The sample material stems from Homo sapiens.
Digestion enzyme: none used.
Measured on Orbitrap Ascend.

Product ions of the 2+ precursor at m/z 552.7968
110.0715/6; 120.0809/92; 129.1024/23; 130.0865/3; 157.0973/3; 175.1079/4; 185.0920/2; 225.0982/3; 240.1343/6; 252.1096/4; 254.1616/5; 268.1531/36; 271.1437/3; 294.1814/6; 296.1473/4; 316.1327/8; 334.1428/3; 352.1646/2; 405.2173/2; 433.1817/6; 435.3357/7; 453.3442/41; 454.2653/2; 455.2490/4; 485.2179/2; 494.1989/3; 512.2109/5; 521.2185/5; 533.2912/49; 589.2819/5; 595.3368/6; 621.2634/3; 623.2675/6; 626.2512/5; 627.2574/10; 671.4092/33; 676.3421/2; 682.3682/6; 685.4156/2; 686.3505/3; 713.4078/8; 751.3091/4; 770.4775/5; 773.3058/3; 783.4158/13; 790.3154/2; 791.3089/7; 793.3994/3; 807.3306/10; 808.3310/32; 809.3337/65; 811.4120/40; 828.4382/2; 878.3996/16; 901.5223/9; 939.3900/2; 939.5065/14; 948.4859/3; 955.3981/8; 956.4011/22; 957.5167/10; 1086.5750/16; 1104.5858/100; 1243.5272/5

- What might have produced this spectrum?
  RPPPFSEKF
P(correct): 0.99
Also possible: none

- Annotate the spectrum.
  * 294.1814 = y2
* 948.4859 = y8
* 254.1616 = b2
* 595.3368 = b5
* 682.3682 = b6
* 811.4120 = b7
* 939.5065 = b8
* 405.2173 = y3-H2O
* 793.3994 = b7-H2O
* 783.4158 = a7
* 1104.5858 = precursor
* 686.3505 = int PPFSEK
* 120.0809 = Imm-F
Probable co-eluting peptide: FFGETSHNY/2 at m/z 551.24, with b3 352.1646, y3 433.1817, y5 621.2634, y7 807.3306